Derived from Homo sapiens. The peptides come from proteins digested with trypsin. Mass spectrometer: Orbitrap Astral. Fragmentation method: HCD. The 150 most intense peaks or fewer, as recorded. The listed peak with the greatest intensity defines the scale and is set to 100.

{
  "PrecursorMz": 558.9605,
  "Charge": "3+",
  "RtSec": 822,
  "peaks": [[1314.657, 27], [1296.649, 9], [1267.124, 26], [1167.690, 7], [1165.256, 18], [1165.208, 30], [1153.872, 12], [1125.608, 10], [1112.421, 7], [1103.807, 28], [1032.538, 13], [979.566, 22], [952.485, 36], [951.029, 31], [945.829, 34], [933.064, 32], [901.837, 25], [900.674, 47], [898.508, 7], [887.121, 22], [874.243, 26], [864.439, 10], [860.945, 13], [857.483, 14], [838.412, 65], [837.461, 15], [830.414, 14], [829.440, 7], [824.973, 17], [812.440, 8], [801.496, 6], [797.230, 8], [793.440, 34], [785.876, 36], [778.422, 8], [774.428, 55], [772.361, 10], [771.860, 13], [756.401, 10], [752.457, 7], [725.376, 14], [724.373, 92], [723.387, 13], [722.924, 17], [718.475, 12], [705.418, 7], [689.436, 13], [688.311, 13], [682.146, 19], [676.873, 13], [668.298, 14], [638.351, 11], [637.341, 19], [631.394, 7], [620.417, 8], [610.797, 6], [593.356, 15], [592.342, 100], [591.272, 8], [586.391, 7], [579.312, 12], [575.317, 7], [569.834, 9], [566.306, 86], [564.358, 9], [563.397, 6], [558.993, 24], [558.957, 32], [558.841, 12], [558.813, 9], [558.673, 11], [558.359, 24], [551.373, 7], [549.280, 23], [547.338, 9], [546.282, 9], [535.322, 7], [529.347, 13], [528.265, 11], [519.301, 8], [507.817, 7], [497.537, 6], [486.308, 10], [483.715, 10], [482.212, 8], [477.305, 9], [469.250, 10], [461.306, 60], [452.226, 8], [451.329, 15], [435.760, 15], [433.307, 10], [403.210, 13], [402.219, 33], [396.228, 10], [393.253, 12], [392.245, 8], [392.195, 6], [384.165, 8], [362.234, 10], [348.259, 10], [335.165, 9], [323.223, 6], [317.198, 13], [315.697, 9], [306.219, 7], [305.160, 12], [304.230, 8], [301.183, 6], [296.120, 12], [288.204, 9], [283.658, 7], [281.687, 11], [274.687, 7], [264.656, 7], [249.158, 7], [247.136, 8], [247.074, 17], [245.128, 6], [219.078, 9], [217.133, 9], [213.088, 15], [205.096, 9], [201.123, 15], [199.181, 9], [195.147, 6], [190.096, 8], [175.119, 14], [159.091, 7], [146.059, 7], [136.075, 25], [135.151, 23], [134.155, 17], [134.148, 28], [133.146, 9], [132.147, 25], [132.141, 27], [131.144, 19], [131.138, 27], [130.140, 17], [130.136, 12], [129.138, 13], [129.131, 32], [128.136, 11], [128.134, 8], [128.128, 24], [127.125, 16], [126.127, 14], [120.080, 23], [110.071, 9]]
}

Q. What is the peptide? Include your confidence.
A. [+304.2071]-GVMMDISAPFFR (0.99)

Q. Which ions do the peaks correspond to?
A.
175.119  y1
469.250  y3
566.306  y4
283.658  y4 2+
637.341  y5
724.373  y6
837.461  y7
952.485  y8
362.234  b1
461.306  b2
592.342  b3
723.387  b4
838.412  b5
305.160  y2-NH3
452.226  y3-NH3
549.280  y4-NH3
433.307  a2
564.358  a3
558.957  prec 3+
392.195  int. PFF
120.080  imm F
126.127  reporter ion
127.125  reporter ion
128.128  reporter ion
128.134  reporter ion
128.136  reporter ion
129.131  reporter ion
129.138  reporter ion
130.136  reporter ion
130.140  reporter ion
131.138  reporter ion
131.144  reporter ion
132.141  reporter ion
132.147  reporter ion
133.146  reporter ion
134.148  reporter ion
134.155  reporter ion
135.151  reporter ion
725.376  y6 13C

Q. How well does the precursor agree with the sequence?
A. Since the calculated m/z is 558.9604, the error works out to +0.2 ppm.

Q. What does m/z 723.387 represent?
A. The m/z 723.387 peak is b4, meaning the first 4 residues (GVMM), charge 1+.

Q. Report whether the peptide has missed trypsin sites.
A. Zero.